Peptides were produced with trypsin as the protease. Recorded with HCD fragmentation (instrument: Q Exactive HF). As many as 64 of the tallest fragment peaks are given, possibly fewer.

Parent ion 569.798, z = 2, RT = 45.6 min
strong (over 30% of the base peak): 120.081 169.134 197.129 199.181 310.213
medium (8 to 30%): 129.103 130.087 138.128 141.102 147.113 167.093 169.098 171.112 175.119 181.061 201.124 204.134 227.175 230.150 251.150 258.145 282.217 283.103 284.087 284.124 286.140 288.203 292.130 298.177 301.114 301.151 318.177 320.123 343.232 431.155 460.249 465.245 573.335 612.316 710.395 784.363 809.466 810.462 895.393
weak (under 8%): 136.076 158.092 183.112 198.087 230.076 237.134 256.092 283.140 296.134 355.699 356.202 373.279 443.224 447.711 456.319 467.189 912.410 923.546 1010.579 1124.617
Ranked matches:
1. LLQD[Carbamidomethyl]FFNGK 0.90
Modified residues: carbamidomethylation on D4
Formula: C53H79N13O15
Monoisotopic mass: 1137.5819 Da
Explained intensity: 29%
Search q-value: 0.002
Measured neutral mass: 1137.581 Da
Fragment matches:
120.081	imm. F
129.103	y1-18
130.087	y1-17
147.113	y1
199.181	a2
204.134	y2
227.175	b2
301.151	y3-17
318.177	y3
447.711	y7-18^2+
465.245	y4
467.189	int. D[Carbamidomethyl]FF
612.316	y5
784.363	y6
895.393	y7-17